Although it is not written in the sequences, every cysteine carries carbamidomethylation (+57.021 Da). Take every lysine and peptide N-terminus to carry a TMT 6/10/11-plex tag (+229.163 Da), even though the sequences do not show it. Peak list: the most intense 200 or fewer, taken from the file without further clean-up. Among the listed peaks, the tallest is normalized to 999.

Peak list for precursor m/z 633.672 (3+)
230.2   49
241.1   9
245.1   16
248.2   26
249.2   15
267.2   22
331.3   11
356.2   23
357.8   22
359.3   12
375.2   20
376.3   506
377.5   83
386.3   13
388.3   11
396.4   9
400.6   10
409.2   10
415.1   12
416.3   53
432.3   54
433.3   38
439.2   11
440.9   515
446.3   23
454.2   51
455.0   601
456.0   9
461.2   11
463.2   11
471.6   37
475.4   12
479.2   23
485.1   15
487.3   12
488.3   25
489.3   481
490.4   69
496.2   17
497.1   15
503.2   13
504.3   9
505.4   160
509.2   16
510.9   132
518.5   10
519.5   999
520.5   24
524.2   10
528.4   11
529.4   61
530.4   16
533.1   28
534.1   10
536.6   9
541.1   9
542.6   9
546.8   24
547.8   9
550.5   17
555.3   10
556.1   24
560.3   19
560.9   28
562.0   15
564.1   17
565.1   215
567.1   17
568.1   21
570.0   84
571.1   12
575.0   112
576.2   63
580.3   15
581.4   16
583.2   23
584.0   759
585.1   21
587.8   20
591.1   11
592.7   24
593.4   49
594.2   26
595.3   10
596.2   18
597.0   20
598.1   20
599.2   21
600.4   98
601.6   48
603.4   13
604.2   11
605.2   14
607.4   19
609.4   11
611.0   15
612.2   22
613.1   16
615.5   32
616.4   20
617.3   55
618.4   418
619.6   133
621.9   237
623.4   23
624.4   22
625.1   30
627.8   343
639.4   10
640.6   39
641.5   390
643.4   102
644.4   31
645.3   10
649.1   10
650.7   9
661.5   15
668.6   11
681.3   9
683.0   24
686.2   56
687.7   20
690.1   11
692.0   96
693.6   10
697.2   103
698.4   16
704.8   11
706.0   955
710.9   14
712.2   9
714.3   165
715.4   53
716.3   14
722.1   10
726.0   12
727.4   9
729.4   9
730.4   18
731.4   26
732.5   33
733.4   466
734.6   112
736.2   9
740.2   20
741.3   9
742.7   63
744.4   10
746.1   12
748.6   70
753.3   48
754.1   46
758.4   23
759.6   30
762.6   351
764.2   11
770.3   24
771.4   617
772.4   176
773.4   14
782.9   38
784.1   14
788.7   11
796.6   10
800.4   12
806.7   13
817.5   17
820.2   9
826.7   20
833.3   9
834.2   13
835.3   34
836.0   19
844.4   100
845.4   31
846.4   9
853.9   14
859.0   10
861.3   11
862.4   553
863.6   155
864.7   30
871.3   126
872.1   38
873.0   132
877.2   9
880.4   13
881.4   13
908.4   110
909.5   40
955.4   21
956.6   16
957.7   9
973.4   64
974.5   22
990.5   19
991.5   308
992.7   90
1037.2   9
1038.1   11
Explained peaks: 376.3: y1 +K, 489.3: y2 +L, 618.4: y3 +E, 733.4: y4 +D, 862.4: y5 +E, 991.5: y6 +E, 565.1: y7++ +H, 593.4: y8++ +G, 416.3: b1 +W, 529.4: b2 +I, 643.4: b3 +N, 714.3: b4 +A, 771.4: b5 +G, 908.4: b6 +H, 455.0: b6++, 519.5: b7++ +E, 584.0: b8++ +E, 641.5: b9++ +D, 706.0: b10++ +E, 762.6: b11++ +L, 600.4: y3-H2O, 844.4: y5-H2O, 575.0: b8-H2O++, 627.8: precursor-H2O+++, 377.5: y1 M+1, 490.4: y2 M+1, 530.4: b2 M+1, 601.6: y3-H2O M+1, 644.4: b3 M+1, 734.6: y4 M+1, 772.4: b5 M+1, 863.6: y5 M+1, 909.5: b6 M+1, 992.7: y6 M+1
Candidate: WINAGHEEDELK
Confidence in the match: 99%
Modifications: only the fixed ones; Elemental formula: C79[13C]8H133N19[15N]2O26; Calculated mass: 1897.9940 Da; Share of listed intensity explained: 67%; Cleavages seen: 11 of 11; Source protein: MAP/microtubule affinity-regulating kinase 3 (MARK3, P27448); Organism: Homo sapiens; Neutral mass: 1897.994 Da; Order not shown by the fragments: none

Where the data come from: The analysed material came from Homo sapiens. Sample conditions: material: cells (streptavidin-enriched proximity-labeled proteins); genotype: doxycycline-inducible AT1R-APEX overexpression; extract: biotin-streptavidin enrichment; method: TMT multiplexed labeling, Orbitrap. The proteins had been digested by trypsin. Fragmentation was carried out by CID. Fragments were measured at unit resolution, so match them within 0.5 m/z.